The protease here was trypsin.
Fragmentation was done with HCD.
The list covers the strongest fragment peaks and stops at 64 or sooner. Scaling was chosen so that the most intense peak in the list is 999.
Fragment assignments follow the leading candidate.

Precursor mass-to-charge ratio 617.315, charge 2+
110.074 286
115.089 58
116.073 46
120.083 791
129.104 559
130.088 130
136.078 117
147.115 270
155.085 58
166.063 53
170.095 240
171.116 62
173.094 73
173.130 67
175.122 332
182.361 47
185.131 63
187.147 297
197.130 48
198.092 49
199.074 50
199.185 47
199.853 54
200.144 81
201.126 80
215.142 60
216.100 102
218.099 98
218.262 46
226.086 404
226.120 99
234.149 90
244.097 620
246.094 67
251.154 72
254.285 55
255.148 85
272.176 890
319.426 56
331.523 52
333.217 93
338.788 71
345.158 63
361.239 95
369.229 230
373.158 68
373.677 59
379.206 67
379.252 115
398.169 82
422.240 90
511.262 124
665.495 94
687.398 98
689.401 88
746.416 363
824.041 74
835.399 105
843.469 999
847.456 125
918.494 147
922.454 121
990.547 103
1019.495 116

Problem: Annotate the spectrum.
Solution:
147.12  y1
234.15  y2
333.22  y3
746.42  y7
843.47  y8
422.24  y8++
990.55  y9
244.10  b2
129.10  y1-H2O
130.09  y1-NH3
226.09  b2-H2O
373.16  b3-H2O
216.10  a2
511.26  int. PGENI
120.08  immonium F

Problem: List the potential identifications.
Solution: ENFPGENIVSK
P(correct): 99%

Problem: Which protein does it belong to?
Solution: Histidine protein methyltransferase 1 homolog (METTL18, O95568), residues 139 to 149.

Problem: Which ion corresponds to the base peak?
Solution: Identity of m/z 843.469: y8 - the last 8 residues (PGENIVSK), charge 1+.

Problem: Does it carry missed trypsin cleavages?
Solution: Zero missed sites.